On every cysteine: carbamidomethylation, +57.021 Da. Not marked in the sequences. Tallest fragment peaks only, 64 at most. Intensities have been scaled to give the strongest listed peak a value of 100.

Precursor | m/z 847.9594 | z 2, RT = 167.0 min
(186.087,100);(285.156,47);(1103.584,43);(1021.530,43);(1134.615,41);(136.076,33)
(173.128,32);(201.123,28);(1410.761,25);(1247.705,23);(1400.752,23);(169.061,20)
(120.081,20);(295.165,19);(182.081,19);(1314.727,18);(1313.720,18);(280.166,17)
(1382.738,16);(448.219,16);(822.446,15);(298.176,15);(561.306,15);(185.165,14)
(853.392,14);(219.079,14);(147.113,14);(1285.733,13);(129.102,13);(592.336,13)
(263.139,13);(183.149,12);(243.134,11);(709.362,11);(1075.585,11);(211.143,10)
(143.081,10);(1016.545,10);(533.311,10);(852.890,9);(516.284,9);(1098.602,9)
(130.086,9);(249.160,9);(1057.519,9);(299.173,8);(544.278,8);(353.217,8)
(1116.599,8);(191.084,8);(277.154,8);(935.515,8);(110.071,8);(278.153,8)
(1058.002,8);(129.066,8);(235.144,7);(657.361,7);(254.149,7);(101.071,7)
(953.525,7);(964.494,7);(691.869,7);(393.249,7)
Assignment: GQVYILGRESPLSLY
Confidence: 99%
Mods: none
Mass error: +0.2 ppm
Share of listed intensity explained: 73%
Species: Homo sapiens
Precursor neutral mass: 1693.904 Da
Stretches of unproven order: G1-Q2, G7-E9, P11-L12
Fragment annotation:
  182.081 y1
  295.165 y2
  592.336 y5
  1021.530 y9
  1134.615 y10
  1247.705 y11
  1410.761 y12
  186.087 b2
  285.156 b3
  448.219 b4
  561.306 b5
  1016.545 b9
  1103.584 b10
  1313.720 b12
  657.361 b12++
  1400.752 b13
  277.154 y2-H2O
  1116.599 y10-H2O
  169.061 b2-NH3
  544.278 b5-NH3
  1382.738 b13-H2O
  691.869 b13-H2O++
  533.311 a5
  1075.585 a10
  1285.733 a12
  173.128 internal LS-CO
  183.149 internal PL-CO
  201.123 internal LS
  211.143 internal PL
  235.144 internal VY-CO
  263.139 internal VY
  280.166 internal SPL-H2O
  298.176 internal SPL
  101.071 immonium Q
  136.076 immonium Y
  1314.727 b12 isotope

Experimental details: Sampled organism(s): Homo sapiens. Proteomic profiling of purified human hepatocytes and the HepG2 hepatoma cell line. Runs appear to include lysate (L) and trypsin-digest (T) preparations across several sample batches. Experimental condition: method: Q Exactive, LC-MS/MS. Fragmented using HCD.